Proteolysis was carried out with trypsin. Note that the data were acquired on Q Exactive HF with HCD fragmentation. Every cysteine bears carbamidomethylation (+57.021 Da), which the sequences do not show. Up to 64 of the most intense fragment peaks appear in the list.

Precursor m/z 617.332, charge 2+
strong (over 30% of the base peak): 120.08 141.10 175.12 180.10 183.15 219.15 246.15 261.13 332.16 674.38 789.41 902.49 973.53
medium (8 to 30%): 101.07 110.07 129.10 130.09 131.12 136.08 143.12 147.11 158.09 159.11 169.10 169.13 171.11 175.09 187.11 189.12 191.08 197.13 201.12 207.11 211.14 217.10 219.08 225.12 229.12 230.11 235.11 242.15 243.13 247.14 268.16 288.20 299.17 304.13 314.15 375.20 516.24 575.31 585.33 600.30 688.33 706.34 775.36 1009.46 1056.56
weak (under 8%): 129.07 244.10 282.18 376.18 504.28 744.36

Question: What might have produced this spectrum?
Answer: IM[Oxidation]AIDVASLER
Confidence: very high, 99%
Other possibilities: none

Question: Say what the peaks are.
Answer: 158.09 is y1-NH3, 175.12 is y1, 197.13 is b2-CH4SO, 261.13 is b2, 268.16 is b3-CH4SO, 314.15 is b3-H2O, 332.16 is b3, 504.28 is y4, 575.31 is y5, 585.33 is precursor-CH4SO^2, 674.38 is y6, 789.41 is y7, 902.49 is y8, 973.53 is y9, 1056.56 is y10-CH4SO

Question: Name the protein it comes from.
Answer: Polyribonucleotide nucleotidyltransferase 1, chloroplastic (PNP1, Q8GZQ3, Arabidopsis thaliana), residues 737 to 747; it is shared, with other genes numbering 2.

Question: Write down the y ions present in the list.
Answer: y1, y4, y5, y6, y7, y8 and y9.

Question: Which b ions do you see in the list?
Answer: b2 and b3.